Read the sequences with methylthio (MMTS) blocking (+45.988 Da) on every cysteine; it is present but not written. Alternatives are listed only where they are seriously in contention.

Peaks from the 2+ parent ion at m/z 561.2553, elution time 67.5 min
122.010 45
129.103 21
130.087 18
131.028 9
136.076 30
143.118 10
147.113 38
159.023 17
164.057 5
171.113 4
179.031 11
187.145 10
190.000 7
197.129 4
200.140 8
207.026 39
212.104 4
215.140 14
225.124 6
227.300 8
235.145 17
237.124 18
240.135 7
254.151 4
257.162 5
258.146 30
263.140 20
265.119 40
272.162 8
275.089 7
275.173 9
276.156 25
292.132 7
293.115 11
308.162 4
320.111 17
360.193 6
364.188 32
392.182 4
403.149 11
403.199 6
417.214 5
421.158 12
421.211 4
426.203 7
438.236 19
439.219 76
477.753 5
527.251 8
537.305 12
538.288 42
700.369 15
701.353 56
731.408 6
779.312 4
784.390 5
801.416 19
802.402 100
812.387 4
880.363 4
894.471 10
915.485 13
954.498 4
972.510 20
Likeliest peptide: CGLTYVYQ(deam)K
Probability correct: 80%
Alternatives: another sequence or form (confidence 20%)
Ions assigned:
- 147.113: y1
- 276.156: y2
- 439.219: y3
- 538.288: y4
- 701.353: y5
- 802.402: y6
- 915.485: y7
- 972.510: y8
- 207.026: b2
- 320.111: b3
- 421.158: b4
- 129.103: y1-H2O
- 130.087: y1-NH3
- 258.146: y2-H2O
- 421.211: y3-H2O
- 784.390: y6-H2O
- 954.498: y8-H2O
- 477.753: y8-H2O++
- 403.149: b4-H2O
- 122.010: a1
- 179.031: a2
- 143.118: int(GL-CO)
- 171.113: int(GL)
- 187.145: int(LT-CO)
- 197.129: int(LT-H2O)
- 215.140: int(LT)
- 235.145: int(YV-CO)
- 237.124: int(TY-CO)
- 254.151: int(GLT-H2O)
- 263.140: int(YV)
- 265.119: int(TY)
- 272.162: int(GLT)
- 293.115: int(YQ(deam))
- 364.188: int(TYV)
- 392.182: int(VYQ(deam))
- 426.203: int(YVY)
- 527.251: int(TYVY)
- 136.076: imm. Y

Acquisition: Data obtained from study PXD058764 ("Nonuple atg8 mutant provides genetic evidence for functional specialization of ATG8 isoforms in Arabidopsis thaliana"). Sample origin: Arabidopsis thaliana. Conditions of this sample: strain: Col-0; material: seedlings, 7-day-old; extract: streptavidin pull-down of biotinylated proteins, on-bead trypsin digest. Proteolysis: trypsin. Spectra were acquired by HCD fragmentation; the instrument was Orbitrap Exploris 480.